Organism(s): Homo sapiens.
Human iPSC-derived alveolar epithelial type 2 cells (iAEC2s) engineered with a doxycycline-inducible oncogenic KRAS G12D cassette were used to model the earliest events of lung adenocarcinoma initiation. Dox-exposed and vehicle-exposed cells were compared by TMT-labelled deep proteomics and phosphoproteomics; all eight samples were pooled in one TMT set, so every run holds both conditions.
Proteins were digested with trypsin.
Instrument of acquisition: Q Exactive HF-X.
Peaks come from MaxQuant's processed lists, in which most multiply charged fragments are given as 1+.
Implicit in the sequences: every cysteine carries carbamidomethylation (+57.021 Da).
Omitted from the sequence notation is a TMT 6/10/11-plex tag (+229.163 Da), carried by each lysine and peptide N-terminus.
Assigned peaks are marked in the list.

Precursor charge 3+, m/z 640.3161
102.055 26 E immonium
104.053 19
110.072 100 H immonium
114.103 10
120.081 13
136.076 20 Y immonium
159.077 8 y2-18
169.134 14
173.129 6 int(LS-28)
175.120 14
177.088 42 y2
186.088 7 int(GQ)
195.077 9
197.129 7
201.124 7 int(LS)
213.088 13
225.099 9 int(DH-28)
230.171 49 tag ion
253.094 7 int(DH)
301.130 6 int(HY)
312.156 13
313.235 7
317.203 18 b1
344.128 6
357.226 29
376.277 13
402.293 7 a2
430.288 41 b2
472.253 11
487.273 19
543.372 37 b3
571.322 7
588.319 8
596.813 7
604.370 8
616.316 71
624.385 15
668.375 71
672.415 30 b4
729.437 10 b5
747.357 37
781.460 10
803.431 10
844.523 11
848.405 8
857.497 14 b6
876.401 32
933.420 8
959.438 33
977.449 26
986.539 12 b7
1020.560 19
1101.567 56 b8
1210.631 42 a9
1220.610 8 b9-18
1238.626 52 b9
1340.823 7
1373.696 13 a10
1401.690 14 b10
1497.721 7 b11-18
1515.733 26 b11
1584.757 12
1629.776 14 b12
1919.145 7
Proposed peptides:
- SLLEGQEDHYNNLSA (very high)
Elemental formula: C79[13C]4H128N21[15N]O30
Intensity explained: 53%
Protein match: Keratin, type I cytoskeletal 19 (KRT19, P08727)
Species: Homo sapiens
Precursor neutral mass: 1917.926 Da
Specificity: one end was not made by the enzyme
Residues the ladder does not order: S14-A15